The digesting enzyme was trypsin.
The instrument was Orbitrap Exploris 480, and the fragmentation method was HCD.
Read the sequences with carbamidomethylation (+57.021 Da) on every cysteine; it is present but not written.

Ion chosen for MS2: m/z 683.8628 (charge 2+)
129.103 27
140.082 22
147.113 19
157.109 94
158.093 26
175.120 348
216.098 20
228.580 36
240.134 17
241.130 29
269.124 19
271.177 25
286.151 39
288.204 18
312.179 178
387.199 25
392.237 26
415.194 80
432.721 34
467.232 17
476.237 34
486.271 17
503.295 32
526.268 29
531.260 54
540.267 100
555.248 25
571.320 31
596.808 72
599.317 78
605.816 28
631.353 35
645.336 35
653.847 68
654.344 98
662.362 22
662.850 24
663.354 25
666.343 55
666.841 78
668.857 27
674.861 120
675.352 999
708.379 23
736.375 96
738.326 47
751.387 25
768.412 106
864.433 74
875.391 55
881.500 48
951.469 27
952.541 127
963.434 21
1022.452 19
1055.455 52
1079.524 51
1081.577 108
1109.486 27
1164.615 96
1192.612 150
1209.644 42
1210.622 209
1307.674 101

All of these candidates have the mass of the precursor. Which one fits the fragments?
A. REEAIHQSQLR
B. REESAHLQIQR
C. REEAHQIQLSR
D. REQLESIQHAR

A, peptide REEAIHQSQLR. Matched b and y ions stand at 22 for A, 11 for B, 13 for C and 7 for D.

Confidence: 99%
Annotated peaks: 157.11 y1-18, 158.09 y1-17, 175.12 y1, 216.10 QS internal, 269.12 b2-17, 271.18 y2-17, 286.15 b2, 288.20 y2, 387.20 a3, 415.19 b3, 432.72 b7^2+, 467.23 b8-18^2+, 476.24 b8^2+, 486.27 y4-17, 503.30 y4, 531.26 b9-18^2+, 540.27 b9^2+, 571.32 a5, 596.81 b10^2+, 599.32 b5, 605.82 y10^2+, 631.35 y5, 674.86 parent-18^2+, 675.35 parent-17^2+, 708.38 a6, 736.38 b6, 751.39 y6-17, 768.41 y6, 864.43 b7, 881.50 y7, 951.47 b8, 952.54 y8, 1079.52 b9, 1081.58 y9, 1164.62 a10, 1192.61 b10, 1210.62 y10